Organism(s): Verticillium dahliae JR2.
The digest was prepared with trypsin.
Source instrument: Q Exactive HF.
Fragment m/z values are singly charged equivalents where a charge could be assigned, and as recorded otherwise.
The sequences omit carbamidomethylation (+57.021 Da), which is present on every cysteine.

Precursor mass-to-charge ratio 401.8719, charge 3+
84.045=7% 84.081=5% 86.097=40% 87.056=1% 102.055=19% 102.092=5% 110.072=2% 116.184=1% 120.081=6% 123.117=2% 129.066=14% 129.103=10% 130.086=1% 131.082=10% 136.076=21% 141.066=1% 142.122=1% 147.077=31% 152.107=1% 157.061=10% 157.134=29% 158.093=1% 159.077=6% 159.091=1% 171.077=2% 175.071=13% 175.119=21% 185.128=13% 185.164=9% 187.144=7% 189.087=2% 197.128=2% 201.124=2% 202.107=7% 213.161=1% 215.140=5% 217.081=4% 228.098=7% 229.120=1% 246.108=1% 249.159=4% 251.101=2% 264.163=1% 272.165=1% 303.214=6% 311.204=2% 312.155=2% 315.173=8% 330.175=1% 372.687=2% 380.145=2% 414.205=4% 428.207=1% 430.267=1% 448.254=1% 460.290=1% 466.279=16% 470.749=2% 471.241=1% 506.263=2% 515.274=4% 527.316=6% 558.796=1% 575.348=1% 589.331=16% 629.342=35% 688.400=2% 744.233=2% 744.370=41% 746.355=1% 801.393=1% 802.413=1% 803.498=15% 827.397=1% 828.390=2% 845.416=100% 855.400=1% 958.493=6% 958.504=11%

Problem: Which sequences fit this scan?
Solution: SSALTDYYKR (almost certain, 99%)

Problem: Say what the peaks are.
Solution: 84.081 immonium K-NH3 | 86.097 immonium L/I | 131.082 int(SA-CO) | 136.076 immonium Y | 141.066 int(SA-H2O) | 147.077 a2 | 157.061 b2-H2O | 157.134 int(AL-CO) | 158.093 y1-NH3 | 159.077 int(SA) | 175.071 b2 | 175.119 y1 | 185.128 int(AL) | 187.144 int(LT-CO) | 189.087 int(TD-CO) | 197.128 int(LT-H2O) | 215.140 int(LT) | 217.081 int(TD) | 228.098 b3-H2O | 246.108 b3 | 303.214 y2 | 315.173 y4^2 | 372.687 y5^2 | 380.145 int(TDY) | 414.205 y6-H2O^2 | 466.279 y3 | 470.749 y7-H2O^2 | 471.241 y7-NH3^2 | 506.263 y8-H2O^2 | 515.274 y8^2 | 629.342 y4 | 744.370 y5 | 828.390 y6-NH3 | 845.416 y6 | 958.504 y7

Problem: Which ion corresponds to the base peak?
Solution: The peak at m/z 845.416 is the ion y6, which here means the last 6 residues (TDYYKR), charge 1+.

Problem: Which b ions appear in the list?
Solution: b2 and b3.